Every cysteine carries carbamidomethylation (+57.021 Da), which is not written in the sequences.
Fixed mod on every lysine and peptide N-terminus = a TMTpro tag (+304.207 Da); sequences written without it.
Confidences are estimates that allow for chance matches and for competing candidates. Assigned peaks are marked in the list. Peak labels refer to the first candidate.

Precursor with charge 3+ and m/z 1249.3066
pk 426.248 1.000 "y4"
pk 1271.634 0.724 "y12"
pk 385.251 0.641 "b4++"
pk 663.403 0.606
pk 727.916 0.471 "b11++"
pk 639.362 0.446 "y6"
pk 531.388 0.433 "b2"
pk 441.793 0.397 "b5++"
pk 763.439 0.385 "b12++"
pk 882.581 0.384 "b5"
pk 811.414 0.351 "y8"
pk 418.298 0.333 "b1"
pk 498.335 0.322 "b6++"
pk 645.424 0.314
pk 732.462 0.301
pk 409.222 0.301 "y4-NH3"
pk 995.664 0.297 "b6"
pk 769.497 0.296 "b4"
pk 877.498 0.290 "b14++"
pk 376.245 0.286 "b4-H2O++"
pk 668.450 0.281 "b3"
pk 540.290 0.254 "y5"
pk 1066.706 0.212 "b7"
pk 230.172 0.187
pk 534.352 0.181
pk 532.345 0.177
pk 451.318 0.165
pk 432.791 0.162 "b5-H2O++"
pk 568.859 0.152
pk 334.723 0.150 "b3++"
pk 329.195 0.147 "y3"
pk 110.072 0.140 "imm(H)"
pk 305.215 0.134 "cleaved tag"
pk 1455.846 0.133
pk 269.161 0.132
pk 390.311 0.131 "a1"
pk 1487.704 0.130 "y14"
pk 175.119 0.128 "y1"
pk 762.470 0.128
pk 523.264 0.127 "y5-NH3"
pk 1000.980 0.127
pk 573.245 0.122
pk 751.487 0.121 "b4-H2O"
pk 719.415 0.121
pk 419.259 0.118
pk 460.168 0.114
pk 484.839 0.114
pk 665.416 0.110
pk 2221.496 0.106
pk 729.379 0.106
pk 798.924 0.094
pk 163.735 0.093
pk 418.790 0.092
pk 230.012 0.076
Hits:
#1 ILHTLLASGEDALDFTQESEPSYIGDVNPPGR [confident]
Chemical formula: C159[13C]7H258N40[15N]2O56 | Calculated monoisotopic mass: 3744.8807 Da | Error: +4.6 ppm | Intensity explained: 71% | Backbone bonds with an ion: 18 of 31 | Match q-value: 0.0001 | Taxon: Mus musculus

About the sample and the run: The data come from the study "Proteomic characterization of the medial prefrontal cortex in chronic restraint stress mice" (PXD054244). Derived from Mus musculus. Sample details: material: medial prefrontal cortex. Protease used: trypsin. For these measurements the instrument was Orbitrap Fusion Lumos.